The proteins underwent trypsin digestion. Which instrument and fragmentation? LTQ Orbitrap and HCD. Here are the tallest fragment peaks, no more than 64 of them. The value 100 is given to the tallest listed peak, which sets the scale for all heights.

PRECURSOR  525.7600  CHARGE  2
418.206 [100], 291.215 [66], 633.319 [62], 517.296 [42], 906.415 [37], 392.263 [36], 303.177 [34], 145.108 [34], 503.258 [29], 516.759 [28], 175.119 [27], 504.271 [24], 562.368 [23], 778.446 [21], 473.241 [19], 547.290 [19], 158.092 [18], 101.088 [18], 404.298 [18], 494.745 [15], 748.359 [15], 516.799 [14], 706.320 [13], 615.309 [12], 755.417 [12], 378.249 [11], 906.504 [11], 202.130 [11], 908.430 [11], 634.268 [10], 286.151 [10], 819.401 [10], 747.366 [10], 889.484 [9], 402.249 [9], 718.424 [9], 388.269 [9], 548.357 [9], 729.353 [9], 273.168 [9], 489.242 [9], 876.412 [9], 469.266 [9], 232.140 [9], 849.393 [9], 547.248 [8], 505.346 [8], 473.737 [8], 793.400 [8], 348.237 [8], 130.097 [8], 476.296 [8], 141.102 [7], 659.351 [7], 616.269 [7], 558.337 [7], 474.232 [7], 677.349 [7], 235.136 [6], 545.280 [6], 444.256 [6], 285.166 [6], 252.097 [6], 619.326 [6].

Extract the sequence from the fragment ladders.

The precursor has m/z 525.7600 and charge 2+, which gives a neutral mass of 1049.505 Da.

y ladder, read from the C-terminal end, beginning with water plus a proton (19.018):
y1 175.119: +156.101 = R
y ion 504.271: +329.152 = residues left unassigned
y ion 633.319: +129.048 = E
y ion 748.359: +115.040 = a mass that would fit D
y ion 849.393: +101.034 = T
Final y -> MH+: 201.12 = G with the terminal +144.10

b series | from N-terminus | start H+ (1.007):
b1 202.130: +201.123 = G with the terminal +144.10
b2 303.177: +101.047 = T
b3 418.206: +115.029 = a mass that would fit D
b4 547.248: +129.042 = E
b5 634.268: +87.020 = S
b6 747.366: +113.098 = L/I
b7 876.412: +129.046 = E
Beyond the last b ion, up to the whole peptide (MH+, less water): 156.09 = R

Sequence with mass gaps: (+144.10)-GT<115.029>ESLER. Read L as L or I.

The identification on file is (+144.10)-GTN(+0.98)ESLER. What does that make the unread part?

115.029 Da is N(+0.98), whose residues add up to 115.027.
Its calculated mass is 1049.511 Da, and the precursor gives 1049.505.

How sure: near certain, 99%
Marked peaks:
418.206: b3
633.319: y5
303.177: b2
145.108: intact tag
516.759: parent-H2O++
175.119: y1
504.271: y4
158.092: y1-NH3
748.359: y6
615.309: y5-H2O
202.130: b1
634.268: b5
286.151: y2-H2O
747.366: b6
729.353: b6-H2O
876.412: b7
849.393: y7
547.248: b4
616.269: b5-H2O
285.166: b2-H2O